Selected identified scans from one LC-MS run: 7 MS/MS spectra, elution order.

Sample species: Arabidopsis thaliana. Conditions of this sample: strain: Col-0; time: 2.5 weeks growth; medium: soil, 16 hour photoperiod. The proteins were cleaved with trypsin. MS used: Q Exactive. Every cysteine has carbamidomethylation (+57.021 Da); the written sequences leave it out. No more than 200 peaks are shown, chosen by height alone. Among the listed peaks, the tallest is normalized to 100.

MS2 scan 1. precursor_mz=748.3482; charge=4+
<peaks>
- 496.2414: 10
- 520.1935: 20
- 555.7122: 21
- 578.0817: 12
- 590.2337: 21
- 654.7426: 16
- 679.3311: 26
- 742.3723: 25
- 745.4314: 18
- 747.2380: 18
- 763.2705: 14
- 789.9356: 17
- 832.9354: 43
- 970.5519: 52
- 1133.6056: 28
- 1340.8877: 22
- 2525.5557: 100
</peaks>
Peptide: [Acetyl]-SDDEHHFEASESGASKTYPQSAGNIRK
Assignment confidence: 90%
Runners-up: none close
Ion assignments: 520.19 [b8^2+] | 555.71 [b9^2+] | 590.23 [b10-H2O^2+] | 654.74 [b11-H2O^2+] | 745.43 [y7] | 763.27 [b6] | 832.94 [y16^2+] | 970.55 [y9] | 1133.61 [y10]

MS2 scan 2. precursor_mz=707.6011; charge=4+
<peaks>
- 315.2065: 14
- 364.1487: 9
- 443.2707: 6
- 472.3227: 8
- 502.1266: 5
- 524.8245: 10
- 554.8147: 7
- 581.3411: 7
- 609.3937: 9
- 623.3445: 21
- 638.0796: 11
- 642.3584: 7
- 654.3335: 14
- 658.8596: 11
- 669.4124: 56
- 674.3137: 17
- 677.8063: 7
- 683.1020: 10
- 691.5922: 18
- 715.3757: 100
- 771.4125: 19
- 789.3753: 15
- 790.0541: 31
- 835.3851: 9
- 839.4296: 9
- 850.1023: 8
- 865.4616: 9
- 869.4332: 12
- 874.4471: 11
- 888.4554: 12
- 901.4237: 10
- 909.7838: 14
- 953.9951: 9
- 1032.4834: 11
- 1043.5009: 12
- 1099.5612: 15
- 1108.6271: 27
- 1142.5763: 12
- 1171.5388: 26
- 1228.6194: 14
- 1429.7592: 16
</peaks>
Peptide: TGGPFGTM[Oxidation]RFDAEQAHGANSGIHIALR
Assignment confidence: 90%
Runners-up: none close
Ion assignments: 472.32 [y4] | 554.81 [y11^2+] | 609.39 [y5] | 623.34 [y12^2+] | 658.86 [y13^2+] | 790.05 [y22^3+] | 954.00 [y18^2+] | 1108.63 [y11]

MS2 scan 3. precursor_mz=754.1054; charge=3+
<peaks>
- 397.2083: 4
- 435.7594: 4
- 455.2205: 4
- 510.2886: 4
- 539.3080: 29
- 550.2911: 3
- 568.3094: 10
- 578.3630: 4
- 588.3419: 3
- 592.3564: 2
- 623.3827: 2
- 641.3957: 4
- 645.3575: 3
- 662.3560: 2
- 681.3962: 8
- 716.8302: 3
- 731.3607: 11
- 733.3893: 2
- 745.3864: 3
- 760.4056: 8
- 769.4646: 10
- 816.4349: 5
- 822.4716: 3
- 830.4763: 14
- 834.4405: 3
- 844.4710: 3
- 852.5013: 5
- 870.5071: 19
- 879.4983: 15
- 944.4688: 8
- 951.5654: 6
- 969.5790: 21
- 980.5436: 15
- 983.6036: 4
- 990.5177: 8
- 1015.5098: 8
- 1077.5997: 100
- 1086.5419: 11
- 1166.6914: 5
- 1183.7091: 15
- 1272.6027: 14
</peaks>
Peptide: TIGKNKIDITVPTGAQIIYSK
Assignment confidence: 90%
Runners-up: none close
Ion assignments: 397.21 [y3] | 435.76 [b8^2+] | 510.29 [y4] | 539.31 [y10^2+] | 568.31 [internal PTGAQI] | 592.36 [b11^2+] | 623.38 [y5] | 822.47 [y7] | 852.50 [b8-H2O] | 870.51 [b8] | 879.50 [y8] | 980.54 [y9] | 983.60 [b9] | 1077.60 [y10] | 1166.69 [b11-NH3] | 1183.71 [b11]

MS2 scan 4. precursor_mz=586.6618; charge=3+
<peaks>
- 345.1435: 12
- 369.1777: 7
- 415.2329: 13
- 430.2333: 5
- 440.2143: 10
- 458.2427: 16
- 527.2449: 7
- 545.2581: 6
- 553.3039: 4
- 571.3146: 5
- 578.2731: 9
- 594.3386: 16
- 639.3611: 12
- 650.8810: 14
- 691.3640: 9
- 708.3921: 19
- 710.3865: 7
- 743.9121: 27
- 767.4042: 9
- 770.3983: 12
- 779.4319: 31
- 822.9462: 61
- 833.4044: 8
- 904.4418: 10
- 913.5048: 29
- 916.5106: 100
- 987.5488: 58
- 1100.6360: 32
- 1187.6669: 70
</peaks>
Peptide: ISAADLSLAPKLYHMK
Assignment confidence: 99%
Runners-up: none close
Ion assignments: 345.14 [internal SAAD] | 440.21 [b5-H2O] | 545.26 [internal LYHM] | 553.30 [b6-H2O] | 571.31 [b6] | 578.27 [y4] | 594.34 [y10^2+] | 639.36 [internal PKLYH] | 650.88 [y11^2+] | 691.36 [y5] | 708.39 [y12^2+] | 743.91 [y13^2+] | 779.43 [y14^2+] | 822.95 [y15^2+] | 916.51 [y7] | 987.55 [y8] | 1100.64 [y9] | 1187.67 [y10]

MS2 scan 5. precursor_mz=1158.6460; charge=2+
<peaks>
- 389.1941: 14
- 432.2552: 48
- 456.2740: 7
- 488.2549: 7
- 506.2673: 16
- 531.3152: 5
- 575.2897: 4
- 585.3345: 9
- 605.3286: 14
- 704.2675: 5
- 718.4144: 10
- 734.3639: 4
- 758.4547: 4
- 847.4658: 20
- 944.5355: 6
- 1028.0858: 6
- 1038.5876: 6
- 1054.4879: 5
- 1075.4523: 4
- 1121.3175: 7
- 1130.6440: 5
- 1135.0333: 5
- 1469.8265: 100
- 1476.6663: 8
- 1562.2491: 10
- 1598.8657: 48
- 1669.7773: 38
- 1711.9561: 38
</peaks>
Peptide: VYKDVIEPLESVSVNLVPTSK
Assignment confidence: 90%
Runners-up: none close
Ion assignments: 488.25 [b4-H2O] | 506.27 [b4] | 531.32 [y5] | 605.33 [b5] | 718.41 [b6] | 847.47 [b7] | 944.54 [y9] | 1130.64 [y11] | 1469.83 [y14] | 1598.87 [y15] | 1711.96 [y16]

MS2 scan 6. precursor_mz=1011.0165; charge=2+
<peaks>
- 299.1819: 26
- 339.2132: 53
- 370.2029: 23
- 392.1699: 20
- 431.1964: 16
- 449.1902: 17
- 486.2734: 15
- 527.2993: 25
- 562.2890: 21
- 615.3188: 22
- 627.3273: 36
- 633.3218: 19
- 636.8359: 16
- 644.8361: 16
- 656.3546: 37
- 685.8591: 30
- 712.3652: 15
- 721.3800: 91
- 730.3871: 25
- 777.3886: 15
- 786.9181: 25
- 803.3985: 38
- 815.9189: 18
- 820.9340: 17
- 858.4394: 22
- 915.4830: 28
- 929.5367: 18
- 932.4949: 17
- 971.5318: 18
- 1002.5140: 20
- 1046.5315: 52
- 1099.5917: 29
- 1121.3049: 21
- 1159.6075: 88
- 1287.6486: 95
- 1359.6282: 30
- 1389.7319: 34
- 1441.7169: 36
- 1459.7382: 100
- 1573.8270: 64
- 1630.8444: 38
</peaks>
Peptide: TSPLQFEKDIQTALGQASS
Assignment confidence: 90%
Runners-up: none close
Ion assignments: 392.17 [y4] | 431.20 [y5-H2O] | 449.19 [y5] | 486.27 [internal PLQF] | 562.29 [y6] | 615.32 [y7-H2O] | 633.32 [y7] | 656.35 [b6-H2O] | 685.86 [b12-H2O^2+] | 721.38 [b13-H2O^2+] | 730.39 [b13^2+] | 786.92 [b14^2+] | 803.40 [b7] | 1002.51 [prec-NH3^2+] | 1046.53 [b9] | 1159.61 [b10] | 1287.65 [b11] | 1441.72 [b13-H2O] | 1459.74 [b13]

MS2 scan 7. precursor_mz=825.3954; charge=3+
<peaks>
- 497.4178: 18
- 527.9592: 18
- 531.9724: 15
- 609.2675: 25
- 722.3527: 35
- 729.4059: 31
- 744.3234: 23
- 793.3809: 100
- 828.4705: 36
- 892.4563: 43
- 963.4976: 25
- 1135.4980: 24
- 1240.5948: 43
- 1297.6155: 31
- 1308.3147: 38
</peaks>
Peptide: DVPESIAMDYIGGYAVALDM[Oxidation]TAR
Assignment confidence: 90%
Runners-up: none close
Ion assignments: 609.27 [y5] | 722.35 [y6] | 793.38 [y7] | 892.46 [y8] | 963.50 [y9] | 1240.59 [y12]